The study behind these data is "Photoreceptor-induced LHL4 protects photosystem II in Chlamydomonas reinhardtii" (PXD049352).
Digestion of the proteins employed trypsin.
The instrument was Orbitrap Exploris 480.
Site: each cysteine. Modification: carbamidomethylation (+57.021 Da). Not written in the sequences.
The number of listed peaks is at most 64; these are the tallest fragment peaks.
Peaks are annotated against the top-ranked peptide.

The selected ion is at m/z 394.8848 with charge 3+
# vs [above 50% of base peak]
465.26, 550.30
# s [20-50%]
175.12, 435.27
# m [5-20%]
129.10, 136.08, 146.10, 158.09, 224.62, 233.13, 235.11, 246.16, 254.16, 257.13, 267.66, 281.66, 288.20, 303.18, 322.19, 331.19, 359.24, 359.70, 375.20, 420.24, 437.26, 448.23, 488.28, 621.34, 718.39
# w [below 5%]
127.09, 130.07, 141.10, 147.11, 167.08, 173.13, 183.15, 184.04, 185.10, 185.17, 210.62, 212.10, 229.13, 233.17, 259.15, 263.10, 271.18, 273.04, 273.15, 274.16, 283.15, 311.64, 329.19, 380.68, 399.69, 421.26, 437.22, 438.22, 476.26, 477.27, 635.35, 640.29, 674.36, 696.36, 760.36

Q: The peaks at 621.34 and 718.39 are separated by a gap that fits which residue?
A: The peaks are 97.05 apart, matching proline (P) with residue mass 97.05.

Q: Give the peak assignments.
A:
ion	m/z
y1+ +R	175.12
y2+ +L	288.20
y3+ +F	435.27
y4+ +D	550.30
y5+ +A	621.34
y6+ +P	718.39
y6++	359.70
b2+ +PR	254.16
b4+ +PN	465.26
b4++	233.13
b5++ +P	281.66
y1-NH3+	158.09
y2-NH3+	271.18
b4-NH3++	224.62
b5-NH3++	273.15
a4+	437.26
int PN	212.10
int DF-CO	235.11
int DF	263.10

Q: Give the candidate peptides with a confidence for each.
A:
#1 PRPNPADFLR (confident, 99%)

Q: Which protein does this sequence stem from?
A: NmrA-like domain-containing protein (CHLRE_02g142146v5, A8JDK2), residues 86 to 95.

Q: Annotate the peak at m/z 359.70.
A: The peak at m/z 359.70 comes from y6++, that is, the last 6 residues (PADFLR), charge 2+.